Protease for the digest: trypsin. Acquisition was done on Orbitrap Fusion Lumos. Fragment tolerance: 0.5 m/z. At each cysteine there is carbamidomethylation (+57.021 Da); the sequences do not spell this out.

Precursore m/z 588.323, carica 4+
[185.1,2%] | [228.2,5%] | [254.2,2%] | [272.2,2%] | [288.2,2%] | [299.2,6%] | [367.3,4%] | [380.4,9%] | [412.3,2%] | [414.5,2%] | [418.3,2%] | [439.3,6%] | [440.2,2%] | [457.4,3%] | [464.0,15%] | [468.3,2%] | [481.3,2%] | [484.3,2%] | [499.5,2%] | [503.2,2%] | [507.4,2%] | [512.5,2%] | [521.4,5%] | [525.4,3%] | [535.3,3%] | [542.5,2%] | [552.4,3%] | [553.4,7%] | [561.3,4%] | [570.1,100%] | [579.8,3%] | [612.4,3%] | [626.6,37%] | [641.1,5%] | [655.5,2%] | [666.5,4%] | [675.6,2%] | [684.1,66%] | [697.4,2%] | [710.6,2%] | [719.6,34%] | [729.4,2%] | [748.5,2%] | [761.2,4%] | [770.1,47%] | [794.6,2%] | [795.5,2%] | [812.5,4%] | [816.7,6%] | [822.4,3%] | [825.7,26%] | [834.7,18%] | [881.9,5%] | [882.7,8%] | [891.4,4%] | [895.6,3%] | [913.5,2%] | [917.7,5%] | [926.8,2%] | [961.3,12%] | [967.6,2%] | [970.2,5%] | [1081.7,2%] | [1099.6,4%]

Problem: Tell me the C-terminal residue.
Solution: R, arginine.

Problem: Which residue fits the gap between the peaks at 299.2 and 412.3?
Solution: A gap of 113.1 fits leucine or isoleucine (L/I), residue mass 113.1.

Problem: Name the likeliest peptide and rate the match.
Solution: LNALSALETADLPDVIQTPGRR 99%

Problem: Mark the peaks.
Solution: 228.2 b_2, 299.2 b_3, 412.3 b_4, 464.0 y_8++, 481.3 b_5-H2O, 521.4 y_9++, 552.4 b_6-H2O, 553.4 b_6-NH3, 570.1 y_10++, 626.6 y_11++, 684.1 y_12++, 697.4 y_6-NH3, 719.6 y_13++, 770.1 y_14++, 795.5 b_8-NH3, 812.5 b_8, 825.7 y_15-H2O++, 834.7 y_15++, 895.6 b_9-H2O, 913.5 b_9, 961.3 y_18-H2O++, 970.2 y_18++, 1099.6 b_11

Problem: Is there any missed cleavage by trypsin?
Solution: Cleavage was missed after R21, for a total of 1.

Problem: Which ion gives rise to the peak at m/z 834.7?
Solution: m/z 834.7 = y_15++; the last 15 residues (ETADLPDVIQTPGRR), charge 2+.

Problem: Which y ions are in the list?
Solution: y8, y9, y10, y11, y12, y13, y14, y15 and y18.